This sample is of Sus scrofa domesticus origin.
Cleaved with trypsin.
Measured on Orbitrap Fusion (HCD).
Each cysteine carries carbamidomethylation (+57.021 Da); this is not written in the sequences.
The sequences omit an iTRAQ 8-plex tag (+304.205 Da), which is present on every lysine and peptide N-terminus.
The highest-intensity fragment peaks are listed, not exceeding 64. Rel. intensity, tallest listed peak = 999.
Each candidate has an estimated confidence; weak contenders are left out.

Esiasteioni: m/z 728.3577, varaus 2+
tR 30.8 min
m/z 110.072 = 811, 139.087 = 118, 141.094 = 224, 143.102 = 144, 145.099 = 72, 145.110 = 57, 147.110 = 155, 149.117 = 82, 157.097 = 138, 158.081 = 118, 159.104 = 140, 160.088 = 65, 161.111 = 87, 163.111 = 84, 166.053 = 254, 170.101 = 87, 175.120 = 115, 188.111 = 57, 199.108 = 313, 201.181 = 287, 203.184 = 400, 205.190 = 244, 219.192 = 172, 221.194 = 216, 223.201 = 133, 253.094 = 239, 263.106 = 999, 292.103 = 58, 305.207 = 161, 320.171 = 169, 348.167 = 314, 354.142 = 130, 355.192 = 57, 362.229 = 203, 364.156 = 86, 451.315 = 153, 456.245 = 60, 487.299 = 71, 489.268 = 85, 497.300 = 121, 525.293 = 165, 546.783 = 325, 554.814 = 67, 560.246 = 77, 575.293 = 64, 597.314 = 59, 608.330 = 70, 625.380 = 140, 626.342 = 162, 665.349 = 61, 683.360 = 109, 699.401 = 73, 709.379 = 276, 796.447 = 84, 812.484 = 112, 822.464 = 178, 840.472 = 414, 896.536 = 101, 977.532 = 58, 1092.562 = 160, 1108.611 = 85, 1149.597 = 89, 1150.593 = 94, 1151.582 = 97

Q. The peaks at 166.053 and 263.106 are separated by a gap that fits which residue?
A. The gap equals 97.053 and corresponds to proline (P), which has a residue mass of 97.053.

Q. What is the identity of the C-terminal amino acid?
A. Methionine (M).

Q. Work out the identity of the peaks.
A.
y1 166.053
y2 263.106
y3 364.156
b1 362.229
b2 525.293
b3 626.342
b5 840.472
b6 977.532
b6²⁺ 489.268
b7 1092.562
b7²⁺ 546.783
b8²⁺ 597.314
y2-CH4SO 199.108
b3-H2O 608.330
b4-H2O 709.379
b5-H2O 822.464
a2 497.300
a5 812.484
int HD 253.094
int HDT 354.142
H immonium 110.072

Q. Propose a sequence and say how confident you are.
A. GYTTIHDTPM[+15.9949], probability 0.95